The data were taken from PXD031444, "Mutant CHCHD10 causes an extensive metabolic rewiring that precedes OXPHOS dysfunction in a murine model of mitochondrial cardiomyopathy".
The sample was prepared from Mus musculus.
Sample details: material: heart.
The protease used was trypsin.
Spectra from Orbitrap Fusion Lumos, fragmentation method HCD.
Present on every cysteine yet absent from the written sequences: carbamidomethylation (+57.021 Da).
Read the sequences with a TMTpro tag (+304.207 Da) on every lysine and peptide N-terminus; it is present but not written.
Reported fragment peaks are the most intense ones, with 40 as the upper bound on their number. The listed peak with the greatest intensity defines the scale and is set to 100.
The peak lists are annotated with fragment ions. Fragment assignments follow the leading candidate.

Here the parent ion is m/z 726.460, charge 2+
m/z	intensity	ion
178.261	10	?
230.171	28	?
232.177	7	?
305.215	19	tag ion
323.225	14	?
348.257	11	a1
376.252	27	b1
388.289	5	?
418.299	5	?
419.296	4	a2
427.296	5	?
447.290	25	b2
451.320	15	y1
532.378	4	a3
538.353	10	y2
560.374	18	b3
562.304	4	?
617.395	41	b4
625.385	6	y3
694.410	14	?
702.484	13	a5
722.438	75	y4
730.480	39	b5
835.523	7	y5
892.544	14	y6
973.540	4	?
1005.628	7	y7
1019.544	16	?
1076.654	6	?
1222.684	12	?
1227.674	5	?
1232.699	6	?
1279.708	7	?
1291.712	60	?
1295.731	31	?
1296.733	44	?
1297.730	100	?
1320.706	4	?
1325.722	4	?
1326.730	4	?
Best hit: AALGLPSSK [almost certain]
Modifications: only the fixed ones; Chemical formula: C53[13C]14H116N12[15N]4O18; Calculated mass: 1450.9005 Da; Intensity explained: 46%; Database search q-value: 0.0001; Species: Mus musculus; Neutral mass: 1450.905 Da